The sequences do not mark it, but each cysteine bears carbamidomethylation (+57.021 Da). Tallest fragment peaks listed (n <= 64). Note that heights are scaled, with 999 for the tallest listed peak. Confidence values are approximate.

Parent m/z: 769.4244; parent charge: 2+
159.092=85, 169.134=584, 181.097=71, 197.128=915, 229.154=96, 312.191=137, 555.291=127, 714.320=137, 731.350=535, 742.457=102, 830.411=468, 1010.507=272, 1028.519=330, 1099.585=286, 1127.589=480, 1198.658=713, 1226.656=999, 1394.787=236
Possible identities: {"RVSSWDVPTVVPVP": "good"}
Molecular formula: C71H112N18O20
Monoisotopic mass: 1536.8300 Da
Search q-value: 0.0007
Stretches of unproven order: R1-D6, P8-T9, P12-P14
Annotation:
y3+ 312.191
b6+ 731.350
b7+ 830.411
b9+ 1028.519
b10+ 1127.589
b11+ 1226.656
y2-H2O+ 197.128
b6-NH3+ 714.320
b9-H2O+ 1010.507
b10-H2O++ 555.291
a11+ 1198.658
Imm-W 159.092

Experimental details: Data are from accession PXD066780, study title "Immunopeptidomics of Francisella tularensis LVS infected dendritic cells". MHC-II (I-Ab) complexes were immunoprecipitated with Y-3P antibody, acid-eluted and cleaned by SCX and C18 solid-phase extraction. Bacterial pellets were lysed in SDC and digested with Lys-C/trypsin. Nano-LC C18 reversed phase with positive-mode HCD DDA on a Q Exactive. Sample preparation did not include digestion with a protease. Mass spectrometer: Q Exactive.